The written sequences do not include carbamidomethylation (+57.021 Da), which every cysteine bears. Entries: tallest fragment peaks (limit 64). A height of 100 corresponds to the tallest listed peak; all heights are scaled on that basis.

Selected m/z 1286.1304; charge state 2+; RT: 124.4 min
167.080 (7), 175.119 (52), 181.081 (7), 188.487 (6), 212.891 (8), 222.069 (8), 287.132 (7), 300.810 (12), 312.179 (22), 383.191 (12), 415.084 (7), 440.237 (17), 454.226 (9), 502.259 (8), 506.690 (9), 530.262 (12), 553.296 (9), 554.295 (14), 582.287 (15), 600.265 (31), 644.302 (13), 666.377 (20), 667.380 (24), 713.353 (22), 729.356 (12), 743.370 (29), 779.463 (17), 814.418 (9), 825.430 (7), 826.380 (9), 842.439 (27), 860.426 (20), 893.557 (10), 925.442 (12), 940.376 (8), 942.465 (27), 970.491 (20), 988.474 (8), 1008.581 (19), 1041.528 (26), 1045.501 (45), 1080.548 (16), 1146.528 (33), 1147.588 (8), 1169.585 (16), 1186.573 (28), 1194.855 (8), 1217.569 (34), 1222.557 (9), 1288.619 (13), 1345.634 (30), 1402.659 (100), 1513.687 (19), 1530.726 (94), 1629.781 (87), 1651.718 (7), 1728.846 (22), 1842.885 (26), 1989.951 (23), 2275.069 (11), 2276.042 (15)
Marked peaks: 175.119 -> y1, 287.132 -> int(TGQ), 312.179 -> y2, 383.191 -> int(PN(deam)GL), 440.237 -> y3, 530.262 -> int(PN(deam)GLF), 554.295 -> a7, 582.287 -> b7, 600.265 -> y4, 644.302 -> int(PN(deam)GLFN), 713.353 -> y5, 729.356 -> b8, 826.380 -> b9-NH3, 860.426 -> y6, 925.442 -> b10-NH3, 942.465 -> b10, 988.474 -> y7, 1041.528 -> b11, 1045.501 -> y8, 1080.548 -> y20++, 1146.528 -> y9, 1169.585 -> b12, 1186.573 -> y22++, 1217.569 -> y10, 1288.619 -> y11, 1345.634 -> y12, 1402.659 -> y13, 1513.687 -> y14-NH3, 1530.726 -> y14, 1629.781 -> y15, 1728.846 -> y16, 1842.885 -> y17, 1989.951 -> y18, 2275.069 -> y21
First choice: AGAPN(deam)GLFNVVQGGAATGQFLCQHR
Estimated confidence: 95%
Formula: C111H171N35O34S | Monoisotopic mass: 2570.2448 Da | Matched intensity: 74% | Cleavages seen: 21 of 24 | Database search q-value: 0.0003 | Organism: Rattus norvegicus | Neutral mass: 2570.246 Da

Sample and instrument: The analysed material came from Rattus norvegicus. Digestion was done with trypsin. Run on Q Exactive, fragmented with HCD.